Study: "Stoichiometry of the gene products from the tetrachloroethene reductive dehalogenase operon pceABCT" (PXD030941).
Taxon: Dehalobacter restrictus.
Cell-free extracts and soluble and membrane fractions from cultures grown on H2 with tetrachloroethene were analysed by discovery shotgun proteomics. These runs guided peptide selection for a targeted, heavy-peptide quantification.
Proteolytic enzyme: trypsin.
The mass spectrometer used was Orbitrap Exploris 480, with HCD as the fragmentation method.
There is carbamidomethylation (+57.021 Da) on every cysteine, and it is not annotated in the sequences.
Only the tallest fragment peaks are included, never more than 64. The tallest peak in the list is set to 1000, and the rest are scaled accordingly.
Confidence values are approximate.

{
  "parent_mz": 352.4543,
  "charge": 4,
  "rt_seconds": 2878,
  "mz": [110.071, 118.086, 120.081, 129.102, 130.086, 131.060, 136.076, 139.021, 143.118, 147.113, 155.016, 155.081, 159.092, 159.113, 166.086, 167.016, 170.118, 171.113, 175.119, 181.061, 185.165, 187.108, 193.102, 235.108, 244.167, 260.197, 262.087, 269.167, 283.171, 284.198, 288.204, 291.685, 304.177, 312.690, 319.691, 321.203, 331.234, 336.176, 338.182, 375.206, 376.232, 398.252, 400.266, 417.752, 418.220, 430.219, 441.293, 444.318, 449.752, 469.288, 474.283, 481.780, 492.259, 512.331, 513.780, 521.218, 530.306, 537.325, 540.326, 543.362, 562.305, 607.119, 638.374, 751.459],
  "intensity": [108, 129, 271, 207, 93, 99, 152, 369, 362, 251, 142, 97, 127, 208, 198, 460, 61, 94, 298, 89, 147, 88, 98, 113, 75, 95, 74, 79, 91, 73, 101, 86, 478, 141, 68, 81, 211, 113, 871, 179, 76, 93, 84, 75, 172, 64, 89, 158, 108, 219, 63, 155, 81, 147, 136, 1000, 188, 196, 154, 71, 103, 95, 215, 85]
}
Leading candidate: IGLPGAM[Oxidation]LTHRPK
Assignment confidence: 99%
Modified residues: oxidation on M7 | Chemical formula: C62H107N19O16S | Calculated mass: 1405.7864 Da | Mass error: +1.2 ppm | Share of listed intensity explained: 28% | Bonds covered: 10 of 12 | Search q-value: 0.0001 | Organism: Dehalobacter restrictus
Assigned peaks: 147.113 -> y1 | 244.167 -> y2 | 400.266 -> y3 | 537.325 -> y4 | 269.167 -> y4²⁺ | 638.374 -> y5 | 319.691 -> y5²⁺ | 751.459 -> y6 | 376.232 -> y6²⁺ | 449.752 -> y7²⁺ | 513.780 -> y9²⁺ | 562.305 -> y10²⁺ | 375.206 -> y10³⁺ | 171.113 -> b2 | 284.198 -> b3 | 129.102 -> y1-H2O | 130.086 -> y1-NH3 | 417.752 -> y7-CH4SO²⁺ | 481.780 -> y9-CH4SO²⁺ | 530.306 -> y10-CH4SO²⁺ | 143.118 -> a2 | 110.071 -> Imm-H